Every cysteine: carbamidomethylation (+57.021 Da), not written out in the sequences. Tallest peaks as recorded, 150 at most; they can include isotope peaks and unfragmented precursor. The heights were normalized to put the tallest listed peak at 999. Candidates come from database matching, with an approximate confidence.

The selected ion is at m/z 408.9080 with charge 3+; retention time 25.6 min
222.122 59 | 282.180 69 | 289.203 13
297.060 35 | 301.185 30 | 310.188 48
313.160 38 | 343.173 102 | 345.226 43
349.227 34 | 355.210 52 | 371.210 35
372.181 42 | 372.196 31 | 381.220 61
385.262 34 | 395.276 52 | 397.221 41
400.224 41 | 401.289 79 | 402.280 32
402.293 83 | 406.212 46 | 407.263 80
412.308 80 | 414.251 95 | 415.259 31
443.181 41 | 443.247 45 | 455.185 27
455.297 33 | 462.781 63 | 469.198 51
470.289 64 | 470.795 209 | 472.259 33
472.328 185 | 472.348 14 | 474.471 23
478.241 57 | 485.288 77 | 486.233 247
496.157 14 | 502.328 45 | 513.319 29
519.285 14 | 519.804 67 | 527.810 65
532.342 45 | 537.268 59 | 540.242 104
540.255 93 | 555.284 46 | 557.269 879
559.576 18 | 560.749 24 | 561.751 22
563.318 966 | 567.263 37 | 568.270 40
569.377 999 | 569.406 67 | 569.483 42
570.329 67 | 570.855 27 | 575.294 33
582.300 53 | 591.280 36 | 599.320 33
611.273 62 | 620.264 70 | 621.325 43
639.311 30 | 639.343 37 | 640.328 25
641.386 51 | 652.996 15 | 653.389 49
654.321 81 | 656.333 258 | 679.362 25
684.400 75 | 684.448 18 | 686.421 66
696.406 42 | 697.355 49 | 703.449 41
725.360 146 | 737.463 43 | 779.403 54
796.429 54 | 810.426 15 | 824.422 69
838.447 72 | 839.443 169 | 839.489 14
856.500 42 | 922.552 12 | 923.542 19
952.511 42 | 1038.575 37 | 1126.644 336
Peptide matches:
1) VADRVDPALLR, probability 99%
Mass error: +2.9 ppm; Explained intensity: 36%; Protein's organism: Brucella abortus
Fragment matches: 282.180 PAL internal, 343.173 ADR internal, 401.289 y3, 455.297 y4-17, 470.289 y8(2+), 472.328 y4, 519.285 y9-17(2+), 527.810 y9(2+), 563.318 y10(2+), 569.377 y5, 639.311 b6-17, 656.333 b6, 684.400 y6, 796.429 a8, 824.422 b8, 922.552 y8-17

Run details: The biological material was derived from Brucella abortus. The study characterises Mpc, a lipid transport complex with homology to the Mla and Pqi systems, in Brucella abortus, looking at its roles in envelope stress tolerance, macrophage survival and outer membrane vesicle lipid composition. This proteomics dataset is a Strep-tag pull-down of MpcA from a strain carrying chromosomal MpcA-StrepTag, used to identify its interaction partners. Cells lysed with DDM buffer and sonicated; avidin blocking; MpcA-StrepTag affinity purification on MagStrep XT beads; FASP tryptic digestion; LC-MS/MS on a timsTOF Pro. Cleaved with trypsin. The peptides were measured on timsTOF Pro.